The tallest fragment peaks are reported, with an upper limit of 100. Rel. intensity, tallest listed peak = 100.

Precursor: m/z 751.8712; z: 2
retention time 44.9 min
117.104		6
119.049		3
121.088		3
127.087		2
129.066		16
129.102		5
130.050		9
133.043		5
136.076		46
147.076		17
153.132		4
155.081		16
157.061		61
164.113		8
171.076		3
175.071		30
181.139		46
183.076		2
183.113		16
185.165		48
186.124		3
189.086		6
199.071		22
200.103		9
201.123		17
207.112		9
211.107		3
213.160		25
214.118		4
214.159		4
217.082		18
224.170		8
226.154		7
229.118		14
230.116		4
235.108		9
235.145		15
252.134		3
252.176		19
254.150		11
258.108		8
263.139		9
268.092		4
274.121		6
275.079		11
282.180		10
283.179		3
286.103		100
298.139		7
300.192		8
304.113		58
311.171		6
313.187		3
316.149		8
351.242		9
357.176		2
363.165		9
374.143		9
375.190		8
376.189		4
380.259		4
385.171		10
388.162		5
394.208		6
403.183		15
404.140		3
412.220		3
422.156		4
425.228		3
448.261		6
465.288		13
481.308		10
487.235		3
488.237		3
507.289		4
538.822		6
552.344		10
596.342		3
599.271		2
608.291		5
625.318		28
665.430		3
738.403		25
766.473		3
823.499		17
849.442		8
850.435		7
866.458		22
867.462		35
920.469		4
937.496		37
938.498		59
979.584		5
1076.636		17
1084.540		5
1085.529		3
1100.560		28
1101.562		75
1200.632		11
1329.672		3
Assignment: SSEVYAQLC[+57.0215]NVAR[+6.0201] [0.99]
Molecular formula: C56[13C]6H101N19O22S | Mass error: -0.8 ppm | Share of listed intensity explained: 58% | Backbone bonds with an ion: 11 of 12 | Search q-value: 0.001 | Protein match: Latent-transforming growth factor beta-binding protein 2 (LTBP2, Q14767) | Residues the ladder does not order: none
Interpreted peaks: {"y1+": 181.139, "y2+": 252.176, "y3+": 351.242, "y4+": 465.288, "y5+": 625.318, "y6+": 738.403, "y7+": 866.458, "y8+": 937.496, "y9+": 1100.560, "b2+": 175.071, "b3+": 304.113, "b4+": 403.183, "y1-NH3+": 164.113, "y4-NH3+": 448.261, "y5-NH3+": 608.291, "y8-NH3+": 920.469, "b2-H2O+": 157.061, "b3-H2O+": 286.103, "b4-H2O+": 385.171, "a2+": 147.076, "internal-NV-CO": 186.124, "internal-SE-CO": 189.086, "internal-SE-H2O": 199.071, "internal-AQ": 200.103, "internal-EV-CO": 201.123, "internal-YA-CO": 207.112, "internal-EV-H2O": 211.107, "internal-NV": 214.118, "internal-SE": 217.082, "internal-EV": 229.118, "internal-YA": 235.108, "internal-VY-CO": 235.145, "internal-VY": 263.139, "internal-LC[+57.0215]": 274.121, "internal-C[+57.0215]N": 275.079, "internal-SEV-H2O": 298.139, "internal-AQL": 313.187, "internal-SEV": 316.149, "internal-YAQ": 363.165, "internal-LC[+57.0215]N": 388.162, "internal-LC[+57.0215]NV": 487.235, "immonium C(cam)": 133.043, "immonium Y": 136.076}

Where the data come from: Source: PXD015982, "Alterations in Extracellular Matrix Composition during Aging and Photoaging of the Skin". Derived from Homo sapiens. Cryo-milled skin was extracted step-wise into a cellular fraction (NaCl/CHAPS), a soluble ECM fraction (chaotrope) and an insoluble ECM fraction (CNBr digest). Each fraction was digested by FASP with trypsin and analysed by nanoLC C18 120-min gradient on an LTQ Orbitrap Velos with top-20 CID. Recorded for this sample: material: skin, forearm (sun-exposed). Digest: trypsin. Spectrometer: LTQ Orbitrap Velos.